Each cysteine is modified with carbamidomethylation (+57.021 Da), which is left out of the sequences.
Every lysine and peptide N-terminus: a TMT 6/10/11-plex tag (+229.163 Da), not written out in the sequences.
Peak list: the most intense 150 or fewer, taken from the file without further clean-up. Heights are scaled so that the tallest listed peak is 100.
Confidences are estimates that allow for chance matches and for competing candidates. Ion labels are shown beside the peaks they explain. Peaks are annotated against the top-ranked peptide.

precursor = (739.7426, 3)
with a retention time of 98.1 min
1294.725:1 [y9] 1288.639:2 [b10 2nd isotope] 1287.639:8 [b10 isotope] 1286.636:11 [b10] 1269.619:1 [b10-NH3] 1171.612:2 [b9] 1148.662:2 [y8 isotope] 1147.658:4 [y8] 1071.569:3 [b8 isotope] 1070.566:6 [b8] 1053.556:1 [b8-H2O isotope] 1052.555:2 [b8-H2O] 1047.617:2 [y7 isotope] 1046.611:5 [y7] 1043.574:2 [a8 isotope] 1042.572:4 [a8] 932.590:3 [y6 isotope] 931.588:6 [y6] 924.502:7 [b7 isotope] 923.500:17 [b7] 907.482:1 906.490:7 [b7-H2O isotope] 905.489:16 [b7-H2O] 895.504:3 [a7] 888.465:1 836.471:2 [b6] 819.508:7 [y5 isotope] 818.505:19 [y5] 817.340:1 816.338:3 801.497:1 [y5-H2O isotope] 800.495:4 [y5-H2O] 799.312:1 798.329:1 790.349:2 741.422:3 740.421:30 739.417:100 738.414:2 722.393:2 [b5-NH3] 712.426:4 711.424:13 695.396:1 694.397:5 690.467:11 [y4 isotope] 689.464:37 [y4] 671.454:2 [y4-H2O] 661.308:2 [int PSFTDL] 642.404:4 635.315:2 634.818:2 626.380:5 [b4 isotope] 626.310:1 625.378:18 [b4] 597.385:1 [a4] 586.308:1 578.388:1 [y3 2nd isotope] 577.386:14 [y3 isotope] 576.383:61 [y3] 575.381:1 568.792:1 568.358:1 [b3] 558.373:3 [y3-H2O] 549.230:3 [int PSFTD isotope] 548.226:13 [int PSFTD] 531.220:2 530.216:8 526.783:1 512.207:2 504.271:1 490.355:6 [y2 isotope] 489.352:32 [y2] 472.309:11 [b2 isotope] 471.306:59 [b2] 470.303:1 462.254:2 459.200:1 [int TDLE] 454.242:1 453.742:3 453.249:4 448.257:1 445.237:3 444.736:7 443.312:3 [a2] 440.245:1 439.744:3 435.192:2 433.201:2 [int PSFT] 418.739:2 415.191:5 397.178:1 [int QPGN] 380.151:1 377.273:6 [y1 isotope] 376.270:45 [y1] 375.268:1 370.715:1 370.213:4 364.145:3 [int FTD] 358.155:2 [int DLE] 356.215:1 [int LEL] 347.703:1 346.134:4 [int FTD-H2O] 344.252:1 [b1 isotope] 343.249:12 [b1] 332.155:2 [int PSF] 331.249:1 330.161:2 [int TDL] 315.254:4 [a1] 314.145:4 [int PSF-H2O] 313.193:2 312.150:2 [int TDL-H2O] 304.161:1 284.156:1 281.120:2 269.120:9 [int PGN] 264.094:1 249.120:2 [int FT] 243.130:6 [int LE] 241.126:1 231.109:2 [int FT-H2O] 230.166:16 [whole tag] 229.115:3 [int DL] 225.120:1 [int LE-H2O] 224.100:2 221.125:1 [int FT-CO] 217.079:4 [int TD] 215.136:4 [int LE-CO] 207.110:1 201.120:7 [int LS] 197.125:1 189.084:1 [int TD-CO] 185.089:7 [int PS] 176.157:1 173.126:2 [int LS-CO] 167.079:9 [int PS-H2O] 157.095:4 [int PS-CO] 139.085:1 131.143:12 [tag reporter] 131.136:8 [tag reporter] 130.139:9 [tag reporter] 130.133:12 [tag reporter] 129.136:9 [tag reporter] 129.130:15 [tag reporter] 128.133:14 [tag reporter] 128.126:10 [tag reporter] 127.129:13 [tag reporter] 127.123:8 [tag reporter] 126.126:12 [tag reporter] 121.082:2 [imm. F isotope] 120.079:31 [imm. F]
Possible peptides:
1. IQPGNPSFTDLELSLK (0.99)
Modifications: only the fixed ones
Monoisotopic mass: 2216.2458 Da
Backbone bonds with an ion: 14 of 15
Order not fixed by the main ion series: N5-P6

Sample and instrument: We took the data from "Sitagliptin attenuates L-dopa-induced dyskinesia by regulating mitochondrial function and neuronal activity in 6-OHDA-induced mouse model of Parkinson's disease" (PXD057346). Sample organism: Mus musculus. Digestion: trypsin. Run on Orbitrap Exploris 240, fragmented with HCD.